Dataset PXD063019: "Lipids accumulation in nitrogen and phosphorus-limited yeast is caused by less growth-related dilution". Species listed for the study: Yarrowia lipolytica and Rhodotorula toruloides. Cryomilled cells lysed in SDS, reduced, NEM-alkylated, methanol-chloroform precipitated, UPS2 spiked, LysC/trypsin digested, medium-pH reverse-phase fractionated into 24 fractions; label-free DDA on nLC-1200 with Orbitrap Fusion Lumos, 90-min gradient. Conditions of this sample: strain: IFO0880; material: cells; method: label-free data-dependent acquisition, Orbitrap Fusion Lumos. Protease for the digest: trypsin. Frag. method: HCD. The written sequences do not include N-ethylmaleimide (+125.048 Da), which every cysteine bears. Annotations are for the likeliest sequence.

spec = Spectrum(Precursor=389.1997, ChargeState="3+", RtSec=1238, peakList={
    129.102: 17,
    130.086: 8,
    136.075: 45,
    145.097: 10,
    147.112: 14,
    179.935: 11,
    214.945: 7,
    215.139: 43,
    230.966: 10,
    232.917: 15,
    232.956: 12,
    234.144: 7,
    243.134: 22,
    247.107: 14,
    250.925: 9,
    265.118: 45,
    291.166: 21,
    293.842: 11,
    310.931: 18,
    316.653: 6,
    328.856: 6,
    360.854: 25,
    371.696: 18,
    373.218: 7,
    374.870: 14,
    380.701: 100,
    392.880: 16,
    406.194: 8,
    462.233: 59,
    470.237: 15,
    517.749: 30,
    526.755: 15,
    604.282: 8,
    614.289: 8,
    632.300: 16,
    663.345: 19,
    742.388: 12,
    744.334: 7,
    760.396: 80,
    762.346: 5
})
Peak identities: [(129.102, "y1-H2O"), (130.086, "y1-NH3"), (136.075, "imm Y"), (147.112, "y1"), (215.139, "a2"), (234.144, "y2"), (243.134, "b2"), (291.166, "y3"), (371.696, "b6-H2O++"), (380.701, "b6++"), (406.194, "b3"), (462.233, "y8++"), (470.237, "int. PTRD"), (517.749, "y9-H2O++"), (526.755, "y9++"), (614.289, "int. PTRDGS"), (663.345, "y6"), (742.388, "b6-H2O"), (760.396, "b6")]
Suggested sequence: IEYPTRDGSK (high)
PTMs: none
Elemental formula: C50H80N14O18
Precursor mass error: -0.2 ppm
Explained intensity: 67%
Backbone bonds with an ion: 8 of 9
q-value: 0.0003
Measured neutral mass: 1164.577 Da
Residues whose order the peaks leave open: T5-R6